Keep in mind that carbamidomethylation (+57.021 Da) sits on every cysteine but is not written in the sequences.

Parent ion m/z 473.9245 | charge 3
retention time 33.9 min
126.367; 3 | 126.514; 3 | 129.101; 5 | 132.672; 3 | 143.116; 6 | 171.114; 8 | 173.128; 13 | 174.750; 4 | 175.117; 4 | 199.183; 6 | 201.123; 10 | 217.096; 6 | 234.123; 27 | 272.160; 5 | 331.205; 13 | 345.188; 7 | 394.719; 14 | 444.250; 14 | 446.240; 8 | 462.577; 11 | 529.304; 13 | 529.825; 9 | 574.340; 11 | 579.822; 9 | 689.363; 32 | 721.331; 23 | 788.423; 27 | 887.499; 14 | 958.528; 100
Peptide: NFTVAVVDKDGVR (prob. 0.99)
Modifications: none
Elemental formula: C62H102N18O20
Calculated mass: 1418.7518 Da
Share of listed intensity explained: 81%
Backbone bonds with an ion: 10 of 12
Protein's organism: Drosophila melanogaster
Observed mass: 1418.752 Da
Order not fixed by the main ion series: N1-F2, G11-V12
Peak assignments:
| m/z | ion |
|---|---|
| 175.117 | y1 |
| 331.205 | y3 |
| 446.240 | y4 |
| 574.340 | y5 |
| 689.363 | y6 |
| 345.188 | y6^2 |
| 788.423 | y7 |
| 394.719 | y7^2 |
| 887.499 | y8 |
| 444.250 | y8^2 |
| 958.528 | y9 |
| 529.304 | y10^2 |
| 579.822 | y11^2 |
| 234.123 | a2 |
| 171.114 | internal VA |
| 173.128 | internal TV-CO |
| 201.123 | internal TV |
| 272.160 | internal TVA |

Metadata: Sample source (organism): Drosophila melanogaster. Affinity purification coupled to mass spectrometry was used to identify proteins associated with four Polycomb Response Element DNA-binding factors (Combgap, Psq, Zeste and Adf1) in Drosophila. Nuclear extracts from S2 cells were immunoprecipitated with polyclonal antibodies against each factor or with non-immune rabbit IgG as a control, each in triplicate. The enzyme used for digestion was trypsin. Instrument of acquisition: Orbitrap Fusion Lumos.